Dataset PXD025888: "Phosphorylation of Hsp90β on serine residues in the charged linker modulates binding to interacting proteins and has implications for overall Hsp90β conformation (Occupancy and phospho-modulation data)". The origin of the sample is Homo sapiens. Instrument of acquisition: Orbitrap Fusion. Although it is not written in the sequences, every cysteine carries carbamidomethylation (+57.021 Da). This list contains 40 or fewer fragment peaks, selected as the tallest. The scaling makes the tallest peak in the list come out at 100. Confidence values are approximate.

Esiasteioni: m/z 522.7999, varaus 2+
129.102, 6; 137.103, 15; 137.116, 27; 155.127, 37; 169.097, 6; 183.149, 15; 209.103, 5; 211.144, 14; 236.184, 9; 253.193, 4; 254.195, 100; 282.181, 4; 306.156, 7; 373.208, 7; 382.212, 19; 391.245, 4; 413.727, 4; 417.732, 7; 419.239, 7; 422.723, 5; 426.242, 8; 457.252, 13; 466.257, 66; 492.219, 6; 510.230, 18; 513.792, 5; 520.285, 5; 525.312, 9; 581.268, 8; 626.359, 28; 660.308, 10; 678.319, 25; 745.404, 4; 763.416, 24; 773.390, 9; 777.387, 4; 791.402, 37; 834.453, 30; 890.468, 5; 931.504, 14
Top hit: LPAHTVGDVK[Label:13C(6)15N(2)] (0.99)
Modified residues: a heavy SILAC label on K10 | Elemental formula: C40[13C]6H77N11[15N]2O14 | Monoisotopic mass: 1043.5855 Da | Precursor error: -0.2 ppm | Cleavages seen: 8 of 9 | Protein: Progranulin (GRN, P28799) | Residues: 274-283 | Measured neutral mass: 1043.585 Da
Peaks accounted for:
129.102, 6 [?]; 137.103, 15 [?]; 137.116, 27 [y1-H2O]; 155.127, 37 [y1]; 169.097, 6 [int PA]; 183.149, 15 [a2]; 209.103, 5 [int AH]; 211.144, 14 [b2]; 236.184, 9 [y2-H2O]; 253.193, 4 [?]; 254.195, 100 [y2]; 282.181, 4 [b3]; 306.156, 7 [int PAH]; 373.208, 7 [y7-H2O^2]; 382.212, 19 [y7^2]; 391.245, 4 [a4]; 413.727, 4 [?]; 417.732, 7 [y8^2]; 419.239, 7 [b4]; 422.723, 5 [?]; 426.242, 8 [y4]; 457.252, 13 [y9-H2O^2]; 466.257, 66 [y9^2]; 492.219, 6 [?]; 510.230, 18 [?]; 513.792, 5 [p-H2O^2]; 520.285, 5 [b5]; 525.312, 9 [y5]; 581.268, 8 [?]; 626.359, 28 [y6]; 660.308, 10 [?]; 678.319, 25 [?]; 745.404, 4 [y7-H2O]; 763.416, 24 [y7]; 773.390, 9 [b8-H2O]; 777.387, 4 [?]; 791.402, 37 [b8]; 834.453, 30 [y8]; 890.468, 5 [b9]; 931.504, 14 [y9]